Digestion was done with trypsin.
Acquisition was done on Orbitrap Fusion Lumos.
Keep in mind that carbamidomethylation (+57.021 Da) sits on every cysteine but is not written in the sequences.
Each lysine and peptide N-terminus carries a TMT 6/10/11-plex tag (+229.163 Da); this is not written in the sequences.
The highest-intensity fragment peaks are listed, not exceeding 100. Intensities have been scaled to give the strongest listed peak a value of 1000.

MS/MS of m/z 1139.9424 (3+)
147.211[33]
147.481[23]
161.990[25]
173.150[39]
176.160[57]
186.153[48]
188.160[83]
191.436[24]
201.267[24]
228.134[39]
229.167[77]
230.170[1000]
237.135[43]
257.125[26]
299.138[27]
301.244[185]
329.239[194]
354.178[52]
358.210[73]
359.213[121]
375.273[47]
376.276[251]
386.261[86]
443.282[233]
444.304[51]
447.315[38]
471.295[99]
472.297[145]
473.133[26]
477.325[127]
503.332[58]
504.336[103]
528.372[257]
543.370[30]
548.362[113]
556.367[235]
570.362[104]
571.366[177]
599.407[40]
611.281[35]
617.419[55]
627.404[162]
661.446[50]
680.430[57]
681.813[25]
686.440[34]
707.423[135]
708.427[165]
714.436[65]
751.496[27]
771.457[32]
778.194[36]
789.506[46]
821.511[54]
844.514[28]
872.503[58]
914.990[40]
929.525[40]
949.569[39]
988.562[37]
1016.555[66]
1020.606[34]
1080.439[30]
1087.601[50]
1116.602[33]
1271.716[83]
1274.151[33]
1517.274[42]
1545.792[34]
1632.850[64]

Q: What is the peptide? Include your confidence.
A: VGGLASGTGSATSGGTVGEQSRPGAQEQLATK
Conf.: very high, 99%
Could also be: none found

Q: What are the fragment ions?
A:
376.276  y1
477.325  y2
548.362  y3
661.446  y4
789.506  y5
1271.716  y10
914.990  y15 2+
329.239  b1
386.261  b2
443.282  b3
556.367  b4
627.404  b5
714.436  b6
771.457  b7
872.503  b8
929.525  b9
1016.555  b10
1087.601  b11
301.244  a1
528.372  a4
599.407  a5
686.440  a6
844.514  a8
988.562  a10
228.134  int(GGL)
257.125  int(GAQ)
354.178  int(PGAQ)
611.281  int(PGAQEQ)
230.170  intact tag